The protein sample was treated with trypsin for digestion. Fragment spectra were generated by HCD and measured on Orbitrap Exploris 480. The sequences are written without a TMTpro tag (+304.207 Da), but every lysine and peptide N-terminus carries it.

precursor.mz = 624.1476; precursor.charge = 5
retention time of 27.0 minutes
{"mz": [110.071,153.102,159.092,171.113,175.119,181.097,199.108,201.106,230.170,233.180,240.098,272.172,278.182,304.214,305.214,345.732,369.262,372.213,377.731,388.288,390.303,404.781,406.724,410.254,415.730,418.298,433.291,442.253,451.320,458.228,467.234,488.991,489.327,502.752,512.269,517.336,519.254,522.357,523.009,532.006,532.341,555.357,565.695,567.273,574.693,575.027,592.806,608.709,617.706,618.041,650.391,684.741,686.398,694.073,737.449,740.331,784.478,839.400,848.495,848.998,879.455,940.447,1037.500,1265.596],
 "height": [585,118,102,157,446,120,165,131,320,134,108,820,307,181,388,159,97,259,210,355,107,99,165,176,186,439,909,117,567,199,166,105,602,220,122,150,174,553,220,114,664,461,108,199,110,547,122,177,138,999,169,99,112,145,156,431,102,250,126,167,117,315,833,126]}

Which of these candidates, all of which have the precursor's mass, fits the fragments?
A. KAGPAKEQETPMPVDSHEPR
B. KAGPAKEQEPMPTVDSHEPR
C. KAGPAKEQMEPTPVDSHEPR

Answer: B

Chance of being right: 0.99
What each peak is:
110.071  immonium H
171.113  int(PT-CO)
175.119  y1
181.097  int(PT-H2O)
199.108  int(PT)
272.172  y2
305.214  intact tag
369.262  b1^2
404.781  b2^2
433.291  b3^2
489.327  b6^3
517.336  b5^2
519.254  y9^2
532.341  b7^3
575.027  b8^3
618.041  b9^3
650.391  b10^3
694.073  b11^3
740.331  y6
839.400  y7
940.447  y8
1037.500  y9
1265.596  y11